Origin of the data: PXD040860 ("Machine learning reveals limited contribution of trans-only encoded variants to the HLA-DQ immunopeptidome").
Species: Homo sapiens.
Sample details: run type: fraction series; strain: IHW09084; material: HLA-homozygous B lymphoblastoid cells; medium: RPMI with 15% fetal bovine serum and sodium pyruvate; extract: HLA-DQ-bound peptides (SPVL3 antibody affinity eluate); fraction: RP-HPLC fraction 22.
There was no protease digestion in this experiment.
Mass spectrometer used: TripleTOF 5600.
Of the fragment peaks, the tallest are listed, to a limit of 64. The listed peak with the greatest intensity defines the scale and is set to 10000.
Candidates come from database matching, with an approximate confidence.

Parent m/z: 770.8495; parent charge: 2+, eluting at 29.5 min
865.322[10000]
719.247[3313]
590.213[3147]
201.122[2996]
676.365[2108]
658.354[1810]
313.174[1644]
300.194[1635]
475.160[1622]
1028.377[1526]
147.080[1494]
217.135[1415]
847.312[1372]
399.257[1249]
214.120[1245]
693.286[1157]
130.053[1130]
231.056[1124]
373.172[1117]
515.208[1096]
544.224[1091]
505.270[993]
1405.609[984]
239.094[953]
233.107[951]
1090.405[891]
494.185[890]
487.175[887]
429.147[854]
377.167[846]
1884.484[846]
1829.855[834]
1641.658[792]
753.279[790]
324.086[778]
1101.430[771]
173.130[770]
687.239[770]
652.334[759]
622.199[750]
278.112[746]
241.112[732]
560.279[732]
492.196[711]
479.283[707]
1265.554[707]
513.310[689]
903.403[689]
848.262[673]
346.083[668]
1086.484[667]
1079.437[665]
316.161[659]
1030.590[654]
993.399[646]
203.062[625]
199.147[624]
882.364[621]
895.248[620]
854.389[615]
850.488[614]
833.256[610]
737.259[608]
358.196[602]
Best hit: SLVVNYPFDDDEQ, secure, 99%
Modified residues: none
Molecular formula: C68H97N15O26
Calculated monoisotopic mass: 1539.6729 Da
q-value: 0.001
Species: Homo sapiens
Matched peaks: a2 at 173.130 | b2 at 201.122 | b3 at 300.194 | b4 at 399.257 | b5 at 513.310 | b6-H2O at 658.354 | b6 at 676.365 | int(PFDDDE) at 719.247 | y7-H2O at 847.312 | y7 at 865.322 | y8 at 1028.377 | b11 at 1265.554